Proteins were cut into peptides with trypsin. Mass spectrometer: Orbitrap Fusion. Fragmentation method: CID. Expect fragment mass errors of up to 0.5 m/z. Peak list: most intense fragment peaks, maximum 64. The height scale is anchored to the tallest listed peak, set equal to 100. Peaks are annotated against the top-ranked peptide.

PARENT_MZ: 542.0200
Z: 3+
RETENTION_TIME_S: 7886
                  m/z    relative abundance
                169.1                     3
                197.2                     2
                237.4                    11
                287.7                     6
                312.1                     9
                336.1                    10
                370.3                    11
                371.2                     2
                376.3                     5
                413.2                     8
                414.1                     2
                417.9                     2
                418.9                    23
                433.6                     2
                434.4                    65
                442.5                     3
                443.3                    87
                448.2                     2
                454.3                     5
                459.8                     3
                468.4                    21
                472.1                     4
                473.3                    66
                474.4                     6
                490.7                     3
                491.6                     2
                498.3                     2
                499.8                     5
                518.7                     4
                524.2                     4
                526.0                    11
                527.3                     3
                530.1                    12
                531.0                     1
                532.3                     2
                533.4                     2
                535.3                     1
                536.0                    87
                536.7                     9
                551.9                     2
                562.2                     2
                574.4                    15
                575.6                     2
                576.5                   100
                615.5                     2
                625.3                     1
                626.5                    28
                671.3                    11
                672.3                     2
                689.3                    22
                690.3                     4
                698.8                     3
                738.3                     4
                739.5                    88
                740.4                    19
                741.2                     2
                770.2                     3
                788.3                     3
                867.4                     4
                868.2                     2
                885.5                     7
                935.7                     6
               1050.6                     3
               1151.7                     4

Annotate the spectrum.
376.3 (y1 +K(tmt)) | 473.3 (y2 +P) | 237.4 (y2²⁺) | 574.4 (y3 +T) | 287.7 (y3²⁺) | 689.3 (y4 +D) | 885.5 (y6 +PV) | 443.3 (y6²⁺) | 499.8 (y7²⁺ +L) | 527.3 (b3 +(tmt)-LAL) | 626.5 (b4 +V) | 739.5 (b5 +L) | 370.3 (b5²⁺) | 418.9 (b6²⁺ +P) | 935.7 (b7 +V) | 468.4 (b7²⁺) | 1050.6 (b8 +D) | 526.0 (b8²⁺) | 1151.7 (b9 +T) | 576.5 (b9²⁺) | 671.3 (y4-H2O) | 434.4 (y6-H2O²⁺) | 536.0 (parent-H2O³⁺) | 474.4 (y2 13C) | 672.3 (y4-H2O 13C) | 690.3 (y4 13C) | 740.4 (b5 13C)

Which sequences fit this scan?
1) (tmt)-LALVLPVDTPK(tmt) | confident, 99%

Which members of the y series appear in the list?
y1, y2, y3, y4, y6 and y7.

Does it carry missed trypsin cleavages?
None present.

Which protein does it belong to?
PPM-type phosphatase domain-containing protein (PAPYR_5329, A0ABQ8UMV2), residues 325 to 335.

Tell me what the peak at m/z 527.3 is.
The peak at m/z 527.3 belongs to b3, i.e. the first 3 residues (LAL), charge 1+.